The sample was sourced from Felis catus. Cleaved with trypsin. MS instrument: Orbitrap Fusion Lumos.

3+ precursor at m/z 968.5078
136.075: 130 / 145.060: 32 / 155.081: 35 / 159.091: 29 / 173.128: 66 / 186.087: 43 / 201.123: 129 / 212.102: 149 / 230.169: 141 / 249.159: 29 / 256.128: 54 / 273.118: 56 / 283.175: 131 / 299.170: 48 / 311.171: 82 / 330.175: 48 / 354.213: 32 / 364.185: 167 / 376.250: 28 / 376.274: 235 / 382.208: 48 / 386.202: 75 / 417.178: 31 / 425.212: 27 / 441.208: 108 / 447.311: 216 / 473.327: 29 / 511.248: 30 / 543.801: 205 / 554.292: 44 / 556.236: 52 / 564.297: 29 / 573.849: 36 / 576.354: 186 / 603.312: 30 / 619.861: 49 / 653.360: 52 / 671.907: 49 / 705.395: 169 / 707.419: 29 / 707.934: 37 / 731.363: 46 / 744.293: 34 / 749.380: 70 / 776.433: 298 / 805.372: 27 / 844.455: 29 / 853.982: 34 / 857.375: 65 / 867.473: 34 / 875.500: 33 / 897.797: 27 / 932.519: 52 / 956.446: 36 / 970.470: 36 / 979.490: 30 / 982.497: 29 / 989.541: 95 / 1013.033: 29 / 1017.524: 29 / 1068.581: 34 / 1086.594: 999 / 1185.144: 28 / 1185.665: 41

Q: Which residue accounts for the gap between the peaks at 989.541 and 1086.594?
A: It works out to 97.053, which fits proline (P) (residue mass 97.053).

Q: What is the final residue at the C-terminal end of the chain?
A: That is lysine (K).

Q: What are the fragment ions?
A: y1 at 376.274; y2 at 447.311; y3 at 576.354; y4 at 705.395; y5 at 776.433; y6 at 875.500; y7 at 932.519; y8 at 989.541; y9 at 1086.594; y9++ at 543.801; y10 at 1185.665; b2 at 201.123; b3 at 364.185; b5 at 564.297; b7 at 749.380; y9-H2O at 1068.581; b6-H2O at 603.312; b7-H2O at 731.363; b8-H2O at 844.455; a2 at 173.128; int(SG) at 145.060; int(PG) at 155.081; int(GQ) at 186.087; int(PGG) at 212.102; int(PAS) at 256.128; int(SGQ) at 273.118; int(GQI) at 299.170; int(VPGG) at 311.171; int(PGGVA) at 382.208; int(ISGQ) at 386.202; int(IGMD) at 417.178; int(PASGQ) at 441.208; int(PGGVAE) at 511.248; int(PASGQL) at 554.292; imm Y at 136.075; cleaved tag at 230.169

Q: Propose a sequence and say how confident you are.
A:
1) TVYISGQIGMDPASGQLVPGGVAEEAK[TMT6plex]: 0.99

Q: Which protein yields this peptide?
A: 2-iminobutanoate/2-iminopropanoate deaminase (A0ABI7YKF6), residues 194 to 220.

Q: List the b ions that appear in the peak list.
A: b2, b3, b5 and b7.

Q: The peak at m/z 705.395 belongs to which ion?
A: The peak at m/z 705.395 comes from y4, that is, the last 4 residues (EEAK), charge 1+.

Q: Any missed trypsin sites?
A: Count: 0.